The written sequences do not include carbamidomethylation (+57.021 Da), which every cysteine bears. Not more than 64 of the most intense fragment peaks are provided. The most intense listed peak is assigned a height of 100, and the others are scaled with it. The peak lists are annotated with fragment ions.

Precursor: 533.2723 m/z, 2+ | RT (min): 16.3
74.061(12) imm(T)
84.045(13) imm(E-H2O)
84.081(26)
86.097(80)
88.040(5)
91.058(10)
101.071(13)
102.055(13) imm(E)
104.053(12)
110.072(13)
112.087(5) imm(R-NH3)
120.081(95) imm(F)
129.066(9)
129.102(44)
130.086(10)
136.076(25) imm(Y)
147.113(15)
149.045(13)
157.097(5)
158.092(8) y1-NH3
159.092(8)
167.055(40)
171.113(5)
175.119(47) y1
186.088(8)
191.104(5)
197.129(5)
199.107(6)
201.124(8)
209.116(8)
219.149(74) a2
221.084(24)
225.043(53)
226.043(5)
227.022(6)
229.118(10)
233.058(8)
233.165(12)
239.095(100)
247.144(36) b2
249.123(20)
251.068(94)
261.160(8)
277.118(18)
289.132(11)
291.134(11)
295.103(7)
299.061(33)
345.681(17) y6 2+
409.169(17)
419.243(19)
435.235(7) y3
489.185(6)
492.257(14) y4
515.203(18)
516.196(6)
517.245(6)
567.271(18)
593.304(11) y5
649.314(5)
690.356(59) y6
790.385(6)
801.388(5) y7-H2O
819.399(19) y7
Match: VFEPTGPYR (prob. 0.99)
PTMs: none; Elemental formula: C50H72N12O14; Calculated mass: 1064.5291 Da; Explained intensity: 35%; Cleavages seen: 6 of 8; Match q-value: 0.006; Measured neutral mass: 1064.530 Da

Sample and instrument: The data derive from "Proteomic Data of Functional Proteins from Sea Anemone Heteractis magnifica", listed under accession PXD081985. Proteins of the sea anemone Heteractis magnifica tentacle and column were profiled by integrating transcriptome and shotgun proteomics to catalogue venom and functional protein families. This deposit holds tissue proteome runs; the tissues were compared descriptively. Recorded for this sample: organism: Heteractis magnifica; material: tentacle tissue. Digest: trypsin. Mass spectrometer: Q Exactive. Fragmentation method: HCD.